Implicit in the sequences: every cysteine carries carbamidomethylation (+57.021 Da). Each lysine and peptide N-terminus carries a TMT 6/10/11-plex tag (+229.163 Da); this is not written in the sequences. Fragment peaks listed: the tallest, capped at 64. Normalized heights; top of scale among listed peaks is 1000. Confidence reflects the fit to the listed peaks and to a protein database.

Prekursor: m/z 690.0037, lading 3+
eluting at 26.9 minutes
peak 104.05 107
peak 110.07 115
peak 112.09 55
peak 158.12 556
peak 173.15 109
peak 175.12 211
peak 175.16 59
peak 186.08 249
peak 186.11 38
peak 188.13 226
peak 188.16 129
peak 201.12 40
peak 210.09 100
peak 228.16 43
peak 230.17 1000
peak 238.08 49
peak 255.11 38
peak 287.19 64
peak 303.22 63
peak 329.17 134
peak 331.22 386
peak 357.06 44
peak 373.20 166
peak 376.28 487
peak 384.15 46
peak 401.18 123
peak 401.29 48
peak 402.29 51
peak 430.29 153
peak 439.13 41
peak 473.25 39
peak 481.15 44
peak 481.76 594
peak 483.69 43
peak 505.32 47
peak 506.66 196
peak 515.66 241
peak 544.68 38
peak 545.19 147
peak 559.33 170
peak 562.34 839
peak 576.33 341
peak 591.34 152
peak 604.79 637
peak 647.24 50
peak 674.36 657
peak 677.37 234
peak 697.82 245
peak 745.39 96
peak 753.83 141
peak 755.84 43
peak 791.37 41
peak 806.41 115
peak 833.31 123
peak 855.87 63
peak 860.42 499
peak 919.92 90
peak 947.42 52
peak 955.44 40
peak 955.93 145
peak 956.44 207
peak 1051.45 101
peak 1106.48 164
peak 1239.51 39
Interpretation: TVEDADMDREDGEK
Conf.: 99%
Close rivals: none
PTMs: only the fixed ones; Calculated mass: 2066.9832 Da; Precursor mass error: +2.9 ppm; Explained intensity: 59%; Protein: Anaphase-promoting complex subunit 5 (Anapc5, Q8BTZ4); Protein positions: 157-170; Precursor neutral mass: 2066.989 Da; Order not fixed by the main ion series: M7-D8
Annotated peaks: 230.17 = cleaved tag, 562.34 = y3+, 674.36 = b4+, 604.79 = y8++, 481.76 = y6++, 860.42 = b6+, 376.28 = y1+, 331.22 = b1+, 697.82 = y10++, 677.37 = y4+, 559.33 = b3+, 1106.48 = b8+, 430.29 = b2+, 753.83 = b11++, 401.18 = internal DRE, 806.41 = y5+, 104.05 = immonium M, 745.39 = b5+, 303.22 = a1+, 112.09 = immonium R-NH3, 402.29 = a2+, 505.32 = y2+, 473.25 = y6-NH3++

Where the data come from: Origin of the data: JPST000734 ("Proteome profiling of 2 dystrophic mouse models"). The specimen is from Mus musculus. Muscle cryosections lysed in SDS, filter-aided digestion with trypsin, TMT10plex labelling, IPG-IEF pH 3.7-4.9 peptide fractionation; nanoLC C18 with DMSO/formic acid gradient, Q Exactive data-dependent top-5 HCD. Digestion of the proteins employed trypsin. MS/MS on Q Exactive, fragmentation by HCD.